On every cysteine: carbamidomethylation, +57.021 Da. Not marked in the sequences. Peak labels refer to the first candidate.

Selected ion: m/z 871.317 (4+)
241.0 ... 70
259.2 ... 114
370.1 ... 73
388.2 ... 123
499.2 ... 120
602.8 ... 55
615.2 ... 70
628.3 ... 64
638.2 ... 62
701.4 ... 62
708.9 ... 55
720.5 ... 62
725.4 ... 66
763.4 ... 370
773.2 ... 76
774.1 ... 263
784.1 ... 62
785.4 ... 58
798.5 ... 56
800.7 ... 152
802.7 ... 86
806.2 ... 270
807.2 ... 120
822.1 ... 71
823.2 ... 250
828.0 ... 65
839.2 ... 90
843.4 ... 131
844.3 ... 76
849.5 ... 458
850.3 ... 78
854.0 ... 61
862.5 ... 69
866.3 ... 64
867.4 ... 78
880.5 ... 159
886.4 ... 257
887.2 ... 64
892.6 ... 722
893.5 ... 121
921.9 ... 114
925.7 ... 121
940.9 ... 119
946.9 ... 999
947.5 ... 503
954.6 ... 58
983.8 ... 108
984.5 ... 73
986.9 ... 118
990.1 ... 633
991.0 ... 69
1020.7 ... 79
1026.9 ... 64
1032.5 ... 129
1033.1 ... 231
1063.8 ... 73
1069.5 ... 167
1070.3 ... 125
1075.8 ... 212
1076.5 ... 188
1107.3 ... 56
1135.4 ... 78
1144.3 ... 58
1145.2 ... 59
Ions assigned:
  774.1 y5
  921.9 y14²⁺
  986.9 y15²⁺ +E
  763.4 y18³⁺ +GEE
  806.2 y19³⁺ +E
  1032.5 y24³⁺
  1075.8 y25³⁺ +E
  259.2 b2 +EE
  388.2 b3 +E
  849.5 b14²⁺
  241.0 b2-H2O
  370.1 b3-H2O
  499.2 b4-H2O
  628.3 b5-H2O
Matches:
  EEEEEYEEEGEEEGEKEEEDDHM[Oxidation]EYCR | 90%
PTMs: oxidation on M23
Formula: C138H196N34O68S2
Cleavages seen: 8 of 26
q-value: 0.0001
Protein: Chromodomain-helicase-DNA-binding protein 3 (CHD3, Q12873)
Protein's organism: Homo sapiens
Observed mass: 3481.239 Da
Order taken from the database: E4-E8, G10-E12, E15-H22, M23-R27

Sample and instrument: The sample comes from Homo sapiens. Sample details: strain: HEK293 Flp-In T-REx; material: centrosome-nucleus complexes; extract: streptavidin pull-down (BioID). The protease here was trypsin. The instrument was Orbitrap Fusion, and the fragmentation method was CID. Fragment tolerance: 0.5 m/z.